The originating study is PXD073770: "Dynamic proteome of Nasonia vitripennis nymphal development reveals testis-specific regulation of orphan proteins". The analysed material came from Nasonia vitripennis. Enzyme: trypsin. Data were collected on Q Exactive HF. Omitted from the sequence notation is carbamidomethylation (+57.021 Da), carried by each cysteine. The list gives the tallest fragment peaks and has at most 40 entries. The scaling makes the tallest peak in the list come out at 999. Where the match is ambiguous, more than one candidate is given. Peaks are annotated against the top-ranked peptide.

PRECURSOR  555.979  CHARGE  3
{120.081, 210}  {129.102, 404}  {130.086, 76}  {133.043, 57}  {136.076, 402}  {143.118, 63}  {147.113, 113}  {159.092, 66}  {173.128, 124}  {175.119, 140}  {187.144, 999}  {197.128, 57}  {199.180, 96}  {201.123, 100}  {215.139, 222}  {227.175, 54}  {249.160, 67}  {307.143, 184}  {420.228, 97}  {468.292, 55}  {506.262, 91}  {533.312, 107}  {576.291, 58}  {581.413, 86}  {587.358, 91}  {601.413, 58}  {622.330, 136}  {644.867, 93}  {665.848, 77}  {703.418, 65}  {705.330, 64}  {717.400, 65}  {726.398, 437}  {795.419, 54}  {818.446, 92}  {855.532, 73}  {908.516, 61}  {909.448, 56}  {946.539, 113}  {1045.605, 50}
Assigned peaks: 187.14: a2+ | 726.40: y12++ | 129.10: y1-H2O+ | 136.08: imm Y | 215.14: b2+ | 307.14: y2+ | 946.54: y8+ | 147.11: y1+ | 533.31: y4+ | 420.23: y3+ | 199.18: internal-IL-CO | 644.87: y11++ | 818.45: y7+ | 506.26: internal-YDKV | 587.36: y10++ | 130.09: y1-NH3+ | 703.42: y6+ | 717.40: y12-H2O++ | 133.04: imm C(cam) | 197.13: b2-H2O+ | 227.18: internal-IL | 1045.61: y9+
First choice: TLYDKVKDGILLCK, probability 99%
Calculated mass: 1664.9171 Da
Intensity explained: 72%
Cleavages seen: 11 of 13
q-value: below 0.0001
Source protein: Plastin-2 (A0A7M7H9A6)
Residues: 149-162
Taxon: Nasonia vitripennis
Observed mass: 1664.915 Da
Order taken from the database: T1-L2, G9-I10